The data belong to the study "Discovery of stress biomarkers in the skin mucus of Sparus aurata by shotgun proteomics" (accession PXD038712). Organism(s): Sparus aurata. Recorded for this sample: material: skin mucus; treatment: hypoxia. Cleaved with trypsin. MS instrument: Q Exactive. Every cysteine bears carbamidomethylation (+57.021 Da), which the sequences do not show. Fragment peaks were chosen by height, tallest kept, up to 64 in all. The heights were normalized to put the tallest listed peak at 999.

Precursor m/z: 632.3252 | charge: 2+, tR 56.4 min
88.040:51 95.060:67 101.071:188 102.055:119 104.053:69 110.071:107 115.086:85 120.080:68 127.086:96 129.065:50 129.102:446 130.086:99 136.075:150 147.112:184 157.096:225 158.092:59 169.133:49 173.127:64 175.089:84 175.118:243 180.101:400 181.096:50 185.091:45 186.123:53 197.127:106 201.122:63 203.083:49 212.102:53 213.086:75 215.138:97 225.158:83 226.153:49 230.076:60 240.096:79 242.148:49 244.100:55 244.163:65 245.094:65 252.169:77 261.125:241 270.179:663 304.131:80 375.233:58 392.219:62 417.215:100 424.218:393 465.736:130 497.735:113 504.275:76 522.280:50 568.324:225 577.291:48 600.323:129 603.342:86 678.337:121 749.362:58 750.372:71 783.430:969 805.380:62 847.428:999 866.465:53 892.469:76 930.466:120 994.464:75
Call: GVLM(ox)PM(ox)VETVR (99%)
Formula: C53H94N14O17S2; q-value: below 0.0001; Source protein: Apolipoprotein A-Ib (apoa1b, A0A671TGB2); Protein positions: 181-191; Observed mass: 1262.636 Da; Residues whose order the peaks leave open: G1-V2, T9-V10
Fragment assignments: 102.055 imm E, 104.053 imm M, 129.102 a2, 157.096 b2, 158.092 y1-NH3, 173.127 TV-CO internal, 175.118 y1, 201.122 TV internal, 245.094 M(ox)P internal, 252.169 b3-H2O, 261.125 LM(ox) internal, 270.179 b3, 375.233 y3, 392.219 y7-CH4SO++, 417.215 b4, 424.218 y7++, 465.736 y8-CH4SO++, 497.735 y8++, 504.275 y4, 600.323 parent-CH4SO++, 603.342 y5, 750.372 y6, 783.430 y7-CH4SO, 847.428 y7, 930.466 y8-CH4SO, 994.464 y8